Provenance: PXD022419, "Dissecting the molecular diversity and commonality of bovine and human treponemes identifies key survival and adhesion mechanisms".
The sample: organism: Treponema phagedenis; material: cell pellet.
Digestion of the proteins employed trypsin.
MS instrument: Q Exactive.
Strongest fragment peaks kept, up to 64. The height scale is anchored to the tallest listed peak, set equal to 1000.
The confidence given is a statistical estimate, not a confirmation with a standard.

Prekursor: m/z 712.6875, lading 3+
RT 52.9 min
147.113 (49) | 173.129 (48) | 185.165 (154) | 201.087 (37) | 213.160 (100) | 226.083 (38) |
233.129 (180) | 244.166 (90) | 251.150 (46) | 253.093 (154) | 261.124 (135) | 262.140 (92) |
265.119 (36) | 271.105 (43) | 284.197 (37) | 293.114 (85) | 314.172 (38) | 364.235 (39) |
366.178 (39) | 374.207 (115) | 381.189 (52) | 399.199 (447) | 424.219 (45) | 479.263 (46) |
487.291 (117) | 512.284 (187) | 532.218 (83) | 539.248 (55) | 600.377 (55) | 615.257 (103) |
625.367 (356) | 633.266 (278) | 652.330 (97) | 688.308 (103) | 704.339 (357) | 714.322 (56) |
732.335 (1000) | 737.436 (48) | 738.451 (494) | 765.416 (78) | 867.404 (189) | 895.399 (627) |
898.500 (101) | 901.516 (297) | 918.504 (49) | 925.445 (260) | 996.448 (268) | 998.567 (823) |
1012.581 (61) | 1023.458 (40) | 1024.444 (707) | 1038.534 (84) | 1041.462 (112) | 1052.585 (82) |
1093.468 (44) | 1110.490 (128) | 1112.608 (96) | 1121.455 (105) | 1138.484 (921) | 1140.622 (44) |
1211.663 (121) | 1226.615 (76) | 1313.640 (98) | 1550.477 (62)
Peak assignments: 147.113 (y1); 262.140 (y2); 399.199 (y3); 512.284 (y4); 625.367 (y5); 738.451 (y6); 901.516 (y7); 998.567 (y8); 1112.608 (y9); 532.218 (b4); 633.266 (b5); 732.335 (b6); 895.399 (b7); 1024.444 (b8); 1138.484 (b9); 381.189 (y3-H2O); 615.257 (b5-H2O); 714.322 (b6-H2O); 1121.455 (b9-NH3); 704.339 (a6); 867.404 (a7); 996.448 (a8); 1110.490 (a9); 233.129 (PY-CO internal); 251.150 (IH internal); 253.093 (HD internal); 261.124 (PY internal); 265.119 (YE-CO internal); 293.114 (YE internal); 364.235 (LIH internal); 366.178 (IHD internal); 374.207 (PYI internal); 479.263 (LIHD internal); 487.291 (PYIL internal); 600.377 (PYILI internal); 737.436 (PYILIH internal)
Likeliest peptide: DRMETVYENPYILIHDK
Estimated probability: 99%
Lower-ranked matches: none
PTMs: none; Precursor error: +2.3 ppm; Bonds covered: 13 of 16; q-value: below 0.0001; Protein: Chaperonin GroEL (groL, A0A0B7GQ81); Position in protein: 208-224; Order not fixed by the main ion series: D1-E4